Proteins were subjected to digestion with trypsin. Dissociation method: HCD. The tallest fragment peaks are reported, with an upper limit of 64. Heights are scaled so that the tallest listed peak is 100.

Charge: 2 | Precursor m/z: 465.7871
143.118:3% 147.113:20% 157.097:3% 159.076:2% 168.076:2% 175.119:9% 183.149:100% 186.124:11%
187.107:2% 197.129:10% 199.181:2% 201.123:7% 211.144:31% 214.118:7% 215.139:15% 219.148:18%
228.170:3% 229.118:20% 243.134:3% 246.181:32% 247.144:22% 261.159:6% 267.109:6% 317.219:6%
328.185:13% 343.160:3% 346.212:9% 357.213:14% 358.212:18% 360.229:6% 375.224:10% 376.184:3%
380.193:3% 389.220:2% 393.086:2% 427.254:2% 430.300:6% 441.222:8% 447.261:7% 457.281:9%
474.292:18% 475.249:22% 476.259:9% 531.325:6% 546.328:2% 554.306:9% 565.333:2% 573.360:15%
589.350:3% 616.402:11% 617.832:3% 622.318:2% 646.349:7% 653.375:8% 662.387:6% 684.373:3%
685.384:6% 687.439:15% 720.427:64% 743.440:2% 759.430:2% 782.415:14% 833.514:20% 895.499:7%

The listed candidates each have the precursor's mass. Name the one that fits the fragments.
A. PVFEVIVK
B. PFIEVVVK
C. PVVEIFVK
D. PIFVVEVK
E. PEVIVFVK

PIFVVEVK, labeled D.

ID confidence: secure
Peak assignments: 147.11 y1, 246.18 y2, 375.22 y3, 474.29 y4, 573.36 y5, 720.43 y6, 833.51 y7, 211.14 b2, 358.21 b3, 457.28 b4, 228.17 y2-H2O, 357.21 y3-H2O, 183.15 a2, 201.12 internal VE-CO, 219.15 internal FV-CO, 229.12 internal VE, 247.14 internal FV, 261.16 internal IF, 328.19 internal VVE, 346.21 internal FVV, 360.23 internal IFV, 427.25 internal VVEV